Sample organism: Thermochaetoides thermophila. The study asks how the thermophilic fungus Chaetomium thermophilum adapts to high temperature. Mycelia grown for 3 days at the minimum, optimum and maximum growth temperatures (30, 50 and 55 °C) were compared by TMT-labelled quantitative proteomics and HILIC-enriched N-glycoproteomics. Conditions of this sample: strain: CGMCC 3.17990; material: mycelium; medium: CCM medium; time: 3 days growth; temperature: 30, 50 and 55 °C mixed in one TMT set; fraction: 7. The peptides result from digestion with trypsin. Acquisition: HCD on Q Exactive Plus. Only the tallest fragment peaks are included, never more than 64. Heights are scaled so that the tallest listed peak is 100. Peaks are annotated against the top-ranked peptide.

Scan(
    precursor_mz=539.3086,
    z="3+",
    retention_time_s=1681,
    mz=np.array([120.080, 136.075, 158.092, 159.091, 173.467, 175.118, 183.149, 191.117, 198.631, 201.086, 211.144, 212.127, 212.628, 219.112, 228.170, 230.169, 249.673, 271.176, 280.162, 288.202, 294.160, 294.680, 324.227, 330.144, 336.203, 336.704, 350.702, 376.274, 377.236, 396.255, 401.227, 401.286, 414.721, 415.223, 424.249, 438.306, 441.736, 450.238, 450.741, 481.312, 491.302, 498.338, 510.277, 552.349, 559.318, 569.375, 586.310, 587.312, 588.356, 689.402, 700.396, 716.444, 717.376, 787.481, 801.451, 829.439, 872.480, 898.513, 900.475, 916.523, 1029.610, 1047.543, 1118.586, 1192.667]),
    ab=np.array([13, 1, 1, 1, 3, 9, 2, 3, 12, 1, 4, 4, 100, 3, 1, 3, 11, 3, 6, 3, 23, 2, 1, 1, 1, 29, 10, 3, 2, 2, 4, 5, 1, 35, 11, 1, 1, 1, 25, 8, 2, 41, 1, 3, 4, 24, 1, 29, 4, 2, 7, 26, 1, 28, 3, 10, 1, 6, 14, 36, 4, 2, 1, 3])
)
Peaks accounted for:
| m/z | ion |
|---|---|
| 175.118 | y(1) +R |
| 288.202 | y(2) +L |
| 401.286 | y(3) +L |
| 498.338 | y(4) +P |
| 249.673 | y(4) 2+ |
| 569.375 | y(5) +A |
| 716.444 | y(6) +F |
| 787.481 | y(7) +A |
| 916.523 | y(8) +E |
| 1029.610 | y(9) +I |
| 1192.667 | y(10) +Y |
| 424.249 | b(1) +(tmt)-H(cam) |
| 212.628 | b(1) 2+ |
| 587.312 | b(2) +Y |
| 294.160 | b(2) 2+ |
| 700.396 | b(3) +I |
| 350.702 | b(3) 2+ |
| 829.439 | b(4) +E |
| 415.223 | b(4) 2+ |
| 900.475 | b(5) +A |
| 450.741 | b(5) 2+ |
| 1047.543 | b(6) +F |
| 1118.586 | b(7) +A |
| 158.092 | y(1)-NH3 |
| 271.176 | y(2)-NH3 |
| 481.312 | y(4)-NH3 |
| 552.349 | y(5)-NH3 |
| 898.513 | y(8)-H2O |
| 441.736 | b(5)-H2O 2+ |
| 396.255 | a(1) |
| 559.318 | a(2) |
| 872.480 | a(5) |
| 183.149 | int. PL-CO |
| 191.117 | int. AF-CO |
| 201.086 | int. EA |
| 211.144 | int. PL |
| 219.112 | int. AF |
| 324.227 | int. PLL |
| 120.080 | immonium F |
| 136.075 | immonium Y |
| 230.169 | tag ion |
Top hit: (tmt)-H(cam)YIEAFAPLLR (probable, 90%)
PTMs: a TMT 6/10/11-plex tag on the N-terminus and carbamidomethylation on H1
Monoisotopic mass: 1614.9085 Da
Precursor error: -2.8 ppm
Explained intensity: 85%
Cleavages seen: 10 of 10
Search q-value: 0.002
Protein: Glucanase (CTHT_0050750, G0SD43)
Position in protein: 359-369
Protein's organism: Chaetomium thermophilum
Neutral mass: 1614.904 Da
Residues whose order the peaks leave open: none